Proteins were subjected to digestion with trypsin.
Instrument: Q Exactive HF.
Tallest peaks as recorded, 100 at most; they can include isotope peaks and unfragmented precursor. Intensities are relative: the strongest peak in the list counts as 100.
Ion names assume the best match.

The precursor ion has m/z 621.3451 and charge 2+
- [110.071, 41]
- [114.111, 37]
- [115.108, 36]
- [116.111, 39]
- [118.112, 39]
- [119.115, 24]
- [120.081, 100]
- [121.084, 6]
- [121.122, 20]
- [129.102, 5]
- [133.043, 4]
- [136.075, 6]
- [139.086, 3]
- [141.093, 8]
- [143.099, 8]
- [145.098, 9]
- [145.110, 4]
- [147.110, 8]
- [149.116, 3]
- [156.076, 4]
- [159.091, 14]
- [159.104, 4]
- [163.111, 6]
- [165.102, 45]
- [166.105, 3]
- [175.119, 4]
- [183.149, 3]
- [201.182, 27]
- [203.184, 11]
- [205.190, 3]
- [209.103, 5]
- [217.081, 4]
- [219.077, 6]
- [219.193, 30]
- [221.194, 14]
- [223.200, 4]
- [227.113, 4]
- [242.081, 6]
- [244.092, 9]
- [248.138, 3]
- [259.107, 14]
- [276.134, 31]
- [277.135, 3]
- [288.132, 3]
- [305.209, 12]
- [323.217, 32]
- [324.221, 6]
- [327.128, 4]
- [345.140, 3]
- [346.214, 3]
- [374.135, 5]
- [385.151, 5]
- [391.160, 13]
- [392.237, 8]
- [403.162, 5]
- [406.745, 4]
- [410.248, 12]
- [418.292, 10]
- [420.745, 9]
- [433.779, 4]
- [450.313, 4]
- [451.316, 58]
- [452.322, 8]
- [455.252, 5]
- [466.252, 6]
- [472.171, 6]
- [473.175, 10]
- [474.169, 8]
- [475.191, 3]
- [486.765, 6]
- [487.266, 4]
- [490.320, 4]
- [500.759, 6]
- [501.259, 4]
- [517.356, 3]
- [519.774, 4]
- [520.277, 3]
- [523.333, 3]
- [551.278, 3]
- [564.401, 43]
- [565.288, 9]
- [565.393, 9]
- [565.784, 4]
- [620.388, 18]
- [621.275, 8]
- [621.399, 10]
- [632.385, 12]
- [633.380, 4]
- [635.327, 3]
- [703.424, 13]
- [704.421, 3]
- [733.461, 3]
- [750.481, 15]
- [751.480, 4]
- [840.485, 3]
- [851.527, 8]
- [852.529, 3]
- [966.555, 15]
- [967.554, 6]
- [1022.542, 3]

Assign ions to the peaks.
| m/z | ion |
|---|---|
| 114.111 | reporter |
| 115.108 | reporter |
| 116.111 | reporter |
| 118.112 | reporter |
| 119.115 | reporter |
| 121.122 | reporter |
| 159.091 | imm(W) |
| 248.138 | a(2) |
| 259.107 | b(2)-17 |
| 276.134 | b(2) |
| 277.135 | b(2)+i |
| 327.128 | internal QDT-18 |
| 345.140 | internal QDT |
| 374.135 | b(3)-17 |
| 385.151 | internal DTW-18 |
| 391.160 | b(3) |
| 403.162 | internal DTW |
| 451.316 | y(1) |
| 452.322 | y(1)+i |
| 564.401 | y(2) |
| 750.481 | y(3) |
| 751.480 | y(3)+i |
| 851.527 | y(4) |
| 852.529 | y(4)+i |
| 966.555 | y(5) |
| 967.554 | y(5)+i |

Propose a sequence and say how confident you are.
FQDTWLK(itraq8) - fairly confident, 95%

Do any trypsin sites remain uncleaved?
It has none.

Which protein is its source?
Sodium potassium-transporting ATPase subunit beta (C7M84_008757, A0A3R7M5U5), residues 177 to 183 (other genes whose proteins hold it: 2).